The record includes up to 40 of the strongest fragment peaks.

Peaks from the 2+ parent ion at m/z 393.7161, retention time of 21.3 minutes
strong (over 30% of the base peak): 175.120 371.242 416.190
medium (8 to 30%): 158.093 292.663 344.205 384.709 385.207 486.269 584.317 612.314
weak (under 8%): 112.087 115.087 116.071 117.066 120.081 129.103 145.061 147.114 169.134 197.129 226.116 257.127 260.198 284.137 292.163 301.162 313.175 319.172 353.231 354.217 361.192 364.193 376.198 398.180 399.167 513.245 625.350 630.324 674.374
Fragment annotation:
  112.087 Imm-R-NH3
  117.066 internal SG-CO
  145.061 internal SG
  158.093 y1-NH3
  169.134 internal PV-CO
  175.120 y1
  197.129 internal PV
  257.127 b5(2+)
  284.137 b3-NH3
  301.162 b3
  353.231 y3-H2O
  354.217 y3-NH3
  371.242 y3
  384.709 prec-H2O(2+)
  385.207 prec-NH3(2+)
  398.180 b4-H2O
  399.167 b4-NH3
  416.190 b4
  486.269 y4
  513.245 b5
  584.317 a6
  612.314 b6
  630.324 y6
Best match: RSGDPVR
Match confidence: moderate
Lower-ranked matches: -
Measured neutral mass: 785.418 Da

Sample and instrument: Organisms in this study: Anolis carolinensis and Pogona vitticeps. Conditions of this sample: material: back skin. Proteolysis: trypsin. Acquisition: HCD on Orbitrap Exploris 480.